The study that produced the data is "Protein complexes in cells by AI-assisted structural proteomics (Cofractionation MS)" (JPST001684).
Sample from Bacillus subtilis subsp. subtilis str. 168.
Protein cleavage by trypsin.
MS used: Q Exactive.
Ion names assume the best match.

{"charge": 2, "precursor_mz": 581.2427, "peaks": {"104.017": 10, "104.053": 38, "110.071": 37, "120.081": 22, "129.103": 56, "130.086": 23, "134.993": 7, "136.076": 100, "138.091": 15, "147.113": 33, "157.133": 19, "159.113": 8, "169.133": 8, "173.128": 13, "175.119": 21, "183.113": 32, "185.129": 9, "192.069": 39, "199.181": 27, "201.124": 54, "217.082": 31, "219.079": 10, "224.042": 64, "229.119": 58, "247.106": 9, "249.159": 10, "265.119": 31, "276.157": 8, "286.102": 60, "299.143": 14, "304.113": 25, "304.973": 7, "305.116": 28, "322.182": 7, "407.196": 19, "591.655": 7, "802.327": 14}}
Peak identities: y1 (147.113), y2 (276.157), y3 (407.196), b2 (229.119), y1-H2O (129.103), y1-NH3 (130.086), a2 (201.124), Imm-M (104.053), Imm-Y (136.076)
Sequence: IDM[Oxidation]SEYMEK, tentative; alternatively LDMSEYM[Oxidation]EK, doubtful; alternatively LDM[Oxidation]SEYMEK, doubtful